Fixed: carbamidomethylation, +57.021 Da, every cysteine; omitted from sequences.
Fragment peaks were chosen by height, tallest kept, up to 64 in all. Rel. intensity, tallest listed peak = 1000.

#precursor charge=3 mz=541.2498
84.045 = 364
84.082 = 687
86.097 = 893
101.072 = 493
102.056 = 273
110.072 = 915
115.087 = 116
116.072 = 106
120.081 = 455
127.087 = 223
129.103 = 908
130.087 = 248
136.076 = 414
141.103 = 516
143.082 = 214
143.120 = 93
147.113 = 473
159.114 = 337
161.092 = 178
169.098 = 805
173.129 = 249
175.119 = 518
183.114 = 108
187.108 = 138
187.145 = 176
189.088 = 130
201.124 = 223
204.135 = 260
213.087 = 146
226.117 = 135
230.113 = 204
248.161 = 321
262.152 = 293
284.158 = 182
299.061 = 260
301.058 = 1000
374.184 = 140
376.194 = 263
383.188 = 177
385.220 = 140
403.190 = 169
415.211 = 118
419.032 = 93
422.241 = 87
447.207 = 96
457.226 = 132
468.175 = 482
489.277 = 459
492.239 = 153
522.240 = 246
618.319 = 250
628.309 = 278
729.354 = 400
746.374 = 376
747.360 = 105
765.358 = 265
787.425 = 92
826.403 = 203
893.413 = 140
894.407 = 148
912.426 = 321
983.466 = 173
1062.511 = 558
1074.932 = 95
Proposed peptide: MHCLPAFHNEHTK [confident]
Formula: C70H104N22O19S2; Calculated mass: 1620.7290 Da; Precursor error: -0.9 ppm; Share of listed intensity explained: 42%; Cleavages seen: 7 of 12; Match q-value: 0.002; Termini: one end was not made by the enzyme; Order not shown by the fragments: M1-P5, N9-E10
Labelled peaks: 84.045 -> immonium E-H2O | 84.082 -> immonium K-NH3 | 86.097 -> immonium L/I | 102.056 -> immonium E | 110.072 -> immonium H | 116.072 -> y2-NH3++ | 120.081 -> immonium F | 129.103 -> y1-H2O | 130.087 -> y1-NH3 | 147.113 -> y1 | 248.161 -> y2 | 374.184 -> y6-H2O++ | 383.188 -> y6++ | 385.220 -> y3 | 492.239 -> y8++ | 628.309 -> y5 | 747.360 -> y6-H2O | 765.358 -> y6 | 894.407 -> y7-H2O | 912.426 -> y7 | 983.466 -> y8 | 1062.511 -> y9-H2O

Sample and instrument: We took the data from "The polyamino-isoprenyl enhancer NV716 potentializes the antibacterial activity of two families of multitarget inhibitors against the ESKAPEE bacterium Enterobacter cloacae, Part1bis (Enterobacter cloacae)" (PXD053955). Sampled organism(s): Enterobacter cloacae. Sample conditions: strain: ATCC 23355; material: cell lysate; extract: streptavidin enrichment of click-labelled proteins. The peptides result from digestion with trypsin. Acquired on Q Exactive Plus. Where isotope peaks gave a fragment's charge, it was converted to its singly charged m/z.